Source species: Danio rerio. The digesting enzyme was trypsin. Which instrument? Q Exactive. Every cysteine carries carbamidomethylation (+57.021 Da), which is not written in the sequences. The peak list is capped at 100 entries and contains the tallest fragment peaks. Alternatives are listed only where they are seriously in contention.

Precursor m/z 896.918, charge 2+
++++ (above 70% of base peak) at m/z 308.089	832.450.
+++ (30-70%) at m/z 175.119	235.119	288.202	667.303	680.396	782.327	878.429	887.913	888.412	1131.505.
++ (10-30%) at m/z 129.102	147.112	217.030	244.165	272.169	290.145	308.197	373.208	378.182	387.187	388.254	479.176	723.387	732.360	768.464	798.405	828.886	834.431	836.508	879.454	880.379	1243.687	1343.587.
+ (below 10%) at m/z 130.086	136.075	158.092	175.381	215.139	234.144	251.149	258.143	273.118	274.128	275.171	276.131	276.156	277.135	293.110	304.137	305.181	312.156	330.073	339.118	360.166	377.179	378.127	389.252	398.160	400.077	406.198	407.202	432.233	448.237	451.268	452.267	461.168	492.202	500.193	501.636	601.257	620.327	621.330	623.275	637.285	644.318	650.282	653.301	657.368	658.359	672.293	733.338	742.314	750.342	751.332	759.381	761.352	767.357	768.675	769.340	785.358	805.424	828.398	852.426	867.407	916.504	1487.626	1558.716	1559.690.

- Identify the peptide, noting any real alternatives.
  HPSKPDPSGECTPDLR
Conf.: 99%

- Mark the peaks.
  175.119 (y1) | 288.202 (y2) | 761.352 (y6) | 1131.505 (y10) | 1343.587 (y12) | 672.293 (y12^2) | 1558.716 (y14) | 828.398 (y15^2) | 235.119 (b2) | 759.381 (b7) | 158.092 (y1-NH3) | 304.137 (b3-H2O) | 432.233 (b4-H2O) | 644.318 (b6-H2O) | 1487.626 (b14-H2O) | 887.913 (precursor-H2O^2) | 888.412 (precursor-NH3^2)

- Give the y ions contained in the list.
  y1, y2, y6, y10, y12, y14 and y15.

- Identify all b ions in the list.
  b2 and b7.

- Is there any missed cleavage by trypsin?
  Zero missed sites.

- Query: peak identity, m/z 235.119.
  It is b2 at m/z 235.119: the first 2 residues (HP), charge 1+.